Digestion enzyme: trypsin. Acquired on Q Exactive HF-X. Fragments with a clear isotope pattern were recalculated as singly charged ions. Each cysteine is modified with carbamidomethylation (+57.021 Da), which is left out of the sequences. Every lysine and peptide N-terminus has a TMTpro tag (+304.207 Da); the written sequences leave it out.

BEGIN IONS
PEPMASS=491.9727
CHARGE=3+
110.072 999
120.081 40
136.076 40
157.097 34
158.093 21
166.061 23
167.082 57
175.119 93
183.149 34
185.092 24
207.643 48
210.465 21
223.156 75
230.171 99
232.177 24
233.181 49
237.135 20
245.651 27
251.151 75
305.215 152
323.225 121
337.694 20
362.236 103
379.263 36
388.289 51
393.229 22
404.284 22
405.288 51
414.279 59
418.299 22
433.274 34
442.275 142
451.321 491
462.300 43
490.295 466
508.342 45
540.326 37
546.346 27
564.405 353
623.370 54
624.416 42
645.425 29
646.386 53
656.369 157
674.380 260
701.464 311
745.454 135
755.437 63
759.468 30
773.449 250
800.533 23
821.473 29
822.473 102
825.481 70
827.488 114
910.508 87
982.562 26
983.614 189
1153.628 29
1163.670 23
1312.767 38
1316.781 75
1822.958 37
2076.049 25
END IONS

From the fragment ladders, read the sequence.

Precursor: m/z 491.9727; charge: 3+; neutral mass: 1472.896 Da.

From a start of water plus a proton (19.018), the y ions read from the C-terminal end:
y1 451.321: +432.303 = K(+304.21)
y2 564.405: +113.084 = L/I
y3 701.464: +137.059 = H
y4 800.533: +99.069 = V
Mass difference, last y ion to MH+: 673.37 = a gap that this step does not resolve

Beginning at a proton (1.007), read the b ions from the N-terminus:
b1 362.236: +361.229 = G with the terminal +304.21
b2 490.295: +128.059 = Q
b4 674.380: +184.085 = a gap that could be P + S
b5 773.449: +99.069 = V
b6 910.508: +137.059 = H
MH+ minus water minus the last b ion: 545.38 = a gap that could be K(+304.21) + L/I

So far the sequence reads GQ(184.085 Da)VHLK, with masses in place of the unread parts. Read L as L or I.

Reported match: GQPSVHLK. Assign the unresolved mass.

- PS: calculated 184.085, observed 184.085
Its calculated mass is 1472.896 Da, and the precursor gives 1472.896.

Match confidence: 99%
Identified fragments: 110.072 imm(H); 157.097 internal PS-CO; 167.082 internal PS-H2O; 185.092 internal PS; 223.156 internal HL-CO; 237.135 internal VH; 251.151 internal HL; 305.215 intact tag; 362.236 b1; 451.321 y1; 462.300 a2; 490.295 b2; 564.405 y2; 646.386 a4; 656.369 b4-H2O; 674.380 b4; 701.464 y3; 745.454 a5; 755.437 b5-H2O; 773.449 b5; 800.533 y4; 910.508 b6